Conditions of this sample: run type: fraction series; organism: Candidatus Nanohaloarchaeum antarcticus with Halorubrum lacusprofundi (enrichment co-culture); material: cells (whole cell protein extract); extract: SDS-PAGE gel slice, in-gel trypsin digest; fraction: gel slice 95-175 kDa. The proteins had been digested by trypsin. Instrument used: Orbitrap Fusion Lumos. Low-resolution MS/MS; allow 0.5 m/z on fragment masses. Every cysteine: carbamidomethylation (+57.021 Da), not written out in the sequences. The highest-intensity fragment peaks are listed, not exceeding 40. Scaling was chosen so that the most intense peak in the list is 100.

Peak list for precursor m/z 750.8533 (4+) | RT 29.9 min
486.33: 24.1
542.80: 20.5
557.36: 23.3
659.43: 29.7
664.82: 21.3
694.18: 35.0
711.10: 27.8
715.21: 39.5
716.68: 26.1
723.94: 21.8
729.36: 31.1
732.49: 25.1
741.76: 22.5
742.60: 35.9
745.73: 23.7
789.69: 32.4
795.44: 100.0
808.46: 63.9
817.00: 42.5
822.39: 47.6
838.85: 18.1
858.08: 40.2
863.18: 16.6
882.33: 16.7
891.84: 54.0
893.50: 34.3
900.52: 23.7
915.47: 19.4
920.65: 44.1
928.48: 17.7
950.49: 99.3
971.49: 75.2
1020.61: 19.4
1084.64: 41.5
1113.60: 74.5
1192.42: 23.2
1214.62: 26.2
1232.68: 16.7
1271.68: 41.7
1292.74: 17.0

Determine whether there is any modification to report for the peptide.
Nope.

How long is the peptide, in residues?
The peptide has 29 residues.

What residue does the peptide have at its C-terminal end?
R, arginine.

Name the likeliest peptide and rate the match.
{"SGPSTGMPTKQEQGDLNGMLYGGHGEVPR": "near certain, 99%"}

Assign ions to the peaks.
y9 2+ 486.33, y10 2+ 542.80, y5 557.36, y6 or b14 2+ 694.18, b8 715.21, y20 3+ 729.36, y22 3+ 795.44, y8 808.46, y23 3+ 838.85, y24 3+ 858.08, b18 2+ 893.50, y17 2+ 900.52, y26 3+ 920.65, y9 971.49, y10 1084.64, y22 2+ 1192.42

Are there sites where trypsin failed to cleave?
Yes: after K10 (1 in all).

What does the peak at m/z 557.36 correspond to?
The ion observed at m/z 557.36 is y5. It represents the last 5 residues (GEVPR), charge 1+.